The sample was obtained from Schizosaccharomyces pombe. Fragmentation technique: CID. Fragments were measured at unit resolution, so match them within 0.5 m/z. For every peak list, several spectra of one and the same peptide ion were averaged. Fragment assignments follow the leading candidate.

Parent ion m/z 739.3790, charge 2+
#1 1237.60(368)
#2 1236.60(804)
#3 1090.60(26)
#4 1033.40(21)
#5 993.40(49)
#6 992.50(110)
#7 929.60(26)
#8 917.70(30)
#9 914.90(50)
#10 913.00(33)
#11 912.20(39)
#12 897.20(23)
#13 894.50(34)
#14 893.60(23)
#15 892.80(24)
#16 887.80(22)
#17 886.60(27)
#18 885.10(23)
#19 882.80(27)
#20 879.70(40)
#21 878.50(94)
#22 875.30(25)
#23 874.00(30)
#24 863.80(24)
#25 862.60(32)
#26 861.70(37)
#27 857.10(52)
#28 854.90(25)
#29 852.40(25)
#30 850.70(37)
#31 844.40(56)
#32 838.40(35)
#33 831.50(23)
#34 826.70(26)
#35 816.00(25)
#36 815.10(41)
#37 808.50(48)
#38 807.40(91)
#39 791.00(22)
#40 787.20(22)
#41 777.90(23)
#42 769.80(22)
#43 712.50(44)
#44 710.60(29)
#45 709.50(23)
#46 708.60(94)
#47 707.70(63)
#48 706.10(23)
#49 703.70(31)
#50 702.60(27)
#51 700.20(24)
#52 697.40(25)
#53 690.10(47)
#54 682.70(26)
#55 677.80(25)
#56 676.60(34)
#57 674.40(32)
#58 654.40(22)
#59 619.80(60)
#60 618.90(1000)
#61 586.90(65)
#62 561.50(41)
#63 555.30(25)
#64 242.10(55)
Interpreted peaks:
807.40  y6
878.50  y7
992.50  y8
1236.60  y10
618.90  y10++
242.10  b2
654.40  b6-NH3
808.50  y6 isotope
993.40  y8 isotope
1237.60  y10 isotope
Rank 1: LQPFNAVM[+15.9949]WLDK
ID confidence: almost certain
Intensity explained: 60%
Cleavages seen: 4 of 11